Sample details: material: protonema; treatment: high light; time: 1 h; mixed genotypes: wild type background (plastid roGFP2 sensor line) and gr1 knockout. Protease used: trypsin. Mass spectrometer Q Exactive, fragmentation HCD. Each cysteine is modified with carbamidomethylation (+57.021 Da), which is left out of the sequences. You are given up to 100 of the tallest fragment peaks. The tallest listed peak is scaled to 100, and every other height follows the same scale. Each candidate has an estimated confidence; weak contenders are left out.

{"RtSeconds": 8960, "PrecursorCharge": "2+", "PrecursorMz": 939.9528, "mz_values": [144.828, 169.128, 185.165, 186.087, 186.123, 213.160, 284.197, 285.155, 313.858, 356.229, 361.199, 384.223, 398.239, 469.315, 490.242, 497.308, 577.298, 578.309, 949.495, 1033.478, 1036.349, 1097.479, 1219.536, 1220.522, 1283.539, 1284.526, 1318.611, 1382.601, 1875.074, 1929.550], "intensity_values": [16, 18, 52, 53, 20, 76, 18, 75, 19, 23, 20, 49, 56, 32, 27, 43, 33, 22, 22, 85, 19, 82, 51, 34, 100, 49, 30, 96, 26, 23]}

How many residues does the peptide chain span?
16 amino acid residues.

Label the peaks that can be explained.
mz,ion
185.165,a2
186.087,int AN
213.160,b2
284.197,b3
285.155,int VAN
361.199,y2
384.223,int VANV
398.239,b4
469.315,a5
490.242,y3
497.308,b5
1033.478,y8-64
1097.479,y8
1219.536,y10-64
1283.539,y10
1318.611,y11-64
1382.601,y11

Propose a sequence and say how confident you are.
IVANVVGEPTM(ox)FDEWR, 0.99

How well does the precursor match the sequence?
m/z calculated: 939.9564. Resulting error: -3.8 ppm.

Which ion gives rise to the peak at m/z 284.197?
It is b3 at m/z 284.197: the first 3 residues (IVA), charge 1+.